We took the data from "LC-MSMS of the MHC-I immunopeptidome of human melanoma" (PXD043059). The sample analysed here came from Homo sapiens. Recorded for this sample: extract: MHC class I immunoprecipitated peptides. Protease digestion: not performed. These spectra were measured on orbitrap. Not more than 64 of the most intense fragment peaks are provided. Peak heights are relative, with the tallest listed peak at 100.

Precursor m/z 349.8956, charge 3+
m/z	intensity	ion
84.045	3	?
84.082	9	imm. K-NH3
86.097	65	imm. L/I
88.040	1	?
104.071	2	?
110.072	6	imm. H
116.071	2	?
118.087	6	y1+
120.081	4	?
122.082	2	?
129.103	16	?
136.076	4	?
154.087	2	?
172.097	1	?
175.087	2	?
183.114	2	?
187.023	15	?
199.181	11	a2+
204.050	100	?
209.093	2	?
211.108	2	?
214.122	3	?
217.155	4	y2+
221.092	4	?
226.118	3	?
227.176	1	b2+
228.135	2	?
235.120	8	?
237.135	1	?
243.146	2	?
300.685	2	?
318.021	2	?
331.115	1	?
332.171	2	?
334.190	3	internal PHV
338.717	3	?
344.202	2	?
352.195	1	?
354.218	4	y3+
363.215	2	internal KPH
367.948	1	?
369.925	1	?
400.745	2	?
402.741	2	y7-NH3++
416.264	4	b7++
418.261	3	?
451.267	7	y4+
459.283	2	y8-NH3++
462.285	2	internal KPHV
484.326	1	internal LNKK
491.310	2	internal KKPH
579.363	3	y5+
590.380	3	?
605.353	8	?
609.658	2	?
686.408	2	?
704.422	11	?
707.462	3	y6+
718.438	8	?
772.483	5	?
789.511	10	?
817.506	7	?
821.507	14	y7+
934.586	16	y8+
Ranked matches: {"LLNKKPHVV": "99%"}
Modifications: none
Theoretical neutral mass: 1046.6600 Da
Precursor mass error: +4.7 ppm
Explained intensity: 39%
Observed mass: 1046.665 Da
Residues whose order the peaks leave open: none